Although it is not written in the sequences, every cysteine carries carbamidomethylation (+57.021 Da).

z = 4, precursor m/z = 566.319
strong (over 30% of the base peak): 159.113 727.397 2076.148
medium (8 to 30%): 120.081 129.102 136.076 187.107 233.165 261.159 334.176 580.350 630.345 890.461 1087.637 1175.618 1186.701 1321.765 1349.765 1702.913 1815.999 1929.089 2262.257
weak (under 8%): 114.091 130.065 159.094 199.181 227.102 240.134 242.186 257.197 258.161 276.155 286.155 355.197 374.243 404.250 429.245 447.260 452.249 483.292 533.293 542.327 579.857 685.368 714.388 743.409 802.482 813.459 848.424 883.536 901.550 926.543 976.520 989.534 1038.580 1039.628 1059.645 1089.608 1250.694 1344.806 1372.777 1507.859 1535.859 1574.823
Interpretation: SVFLIKGDKVWVYPPEKKE (very high, 99%)
Modifications: none
Elemental formula: C109H168N24O28
Theoretical neutral mass: 2261.2460 Da
Protein: Hemopexin (HPX, P02790)
Location: 107-125
Neutral mass: 2261.247 Da
Marked peaks: immonium F 120.081; immonium Y 136.076; immonium W 159.094; a2 159.113; b2 187.107; internal-PE 227.102; internal-FL-CO 233.165; internal-IK 242.186; internal-KK 257.197; internal-VW-CO 258.161; internal-FL 261.159; y2 276.155; internal-VW 286.155; b3 334.176; y6-H2O^2 355.197; internal-FLI 374.243; y3 404.250; b4-H2O 429.245; b4 447.260; internal-PPEK 452.249; internal-PEKK 483.292; y4 533.293; y5 630.345; y6 727.397; y7 890.461; y8 989.534; y17^2 1038.580; y9 1175.618; a13 1507.859; b13 1535.859; y13 1574.823; y14 1702.913; y15 1815.999; y16 1929.089; y17 2076.148; precursor 2262.257

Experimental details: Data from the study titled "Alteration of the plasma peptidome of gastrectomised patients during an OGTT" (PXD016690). Sample source (organism): Homo sapiens. The sample: material: blood plasma; extract: acetonitrile precipitation and HLB solid-phase extraction (peptides). Protease treatment was omitted before the peptides were measured. Which instrument? Q Exactive.